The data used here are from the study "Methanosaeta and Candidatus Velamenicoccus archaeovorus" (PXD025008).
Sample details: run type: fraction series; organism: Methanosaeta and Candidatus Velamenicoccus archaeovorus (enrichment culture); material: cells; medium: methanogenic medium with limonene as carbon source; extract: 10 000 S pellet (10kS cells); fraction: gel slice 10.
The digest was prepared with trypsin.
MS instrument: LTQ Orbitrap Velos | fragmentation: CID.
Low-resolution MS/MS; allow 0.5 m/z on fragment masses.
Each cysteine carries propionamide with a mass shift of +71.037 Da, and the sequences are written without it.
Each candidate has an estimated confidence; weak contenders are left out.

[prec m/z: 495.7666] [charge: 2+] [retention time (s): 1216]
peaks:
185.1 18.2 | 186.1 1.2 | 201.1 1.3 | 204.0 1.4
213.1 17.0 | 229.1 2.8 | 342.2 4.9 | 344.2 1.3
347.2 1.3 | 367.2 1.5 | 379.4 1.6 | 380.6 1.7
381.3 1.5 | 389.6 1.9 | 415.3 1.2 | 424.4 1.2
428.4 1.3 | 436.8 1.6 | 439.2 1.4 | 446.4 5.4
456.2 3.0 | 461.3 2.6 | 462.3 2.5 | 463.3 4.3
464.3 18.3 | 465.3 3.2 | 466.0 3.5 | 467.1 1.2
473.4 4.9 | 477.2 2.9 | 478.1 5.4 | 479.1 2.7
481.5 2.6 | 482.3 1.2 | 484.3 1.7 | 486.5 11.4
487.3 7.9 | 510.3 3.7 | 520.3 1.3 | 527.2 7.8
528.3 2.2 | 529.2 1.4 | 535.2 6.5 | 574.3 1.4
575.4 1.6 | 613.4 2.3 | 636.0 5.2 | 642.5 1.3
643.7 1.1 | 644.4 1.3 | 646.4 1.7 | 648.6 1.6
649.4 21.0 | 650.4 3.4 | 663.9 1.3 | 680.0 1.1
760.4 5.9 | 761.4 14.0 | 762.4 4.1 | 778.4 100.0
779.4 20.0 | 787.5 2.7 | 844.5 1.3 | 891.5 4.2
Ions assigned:
| m/z | ion |
|---|---|
| 464.3 | y4 |
| 535.2 | y5 |
| 649.4 | y6 |
| 778.4 | y7 |
| 891.5 | y8 |
| 213.1 | b2 |
| 342.2 | b3 |
| 456.2 | b4 |
| 527.2 | b5 |
| 787.5 | b7 |
| 760.4 | y7-H2O |
| 761.4 | y7-NH3 |
| 510.3 | b5-NH3 |
| 185.1 | a2 |
| 486.5 | p-H2O(2+) |
| 465.3 | y4 iso1 |
| 528.3 | b5 iso1 |
| 650.4 | y6 iso1 |
| 762.4 | y7-NH3 iso1 |
| 779.4 | y7 iso1 |
Best hit: VIENAPYGK (prob. 0.99)
Formula: C45H71N11O14
Intensity explained: 74%
Cleavages seen: 6 of 8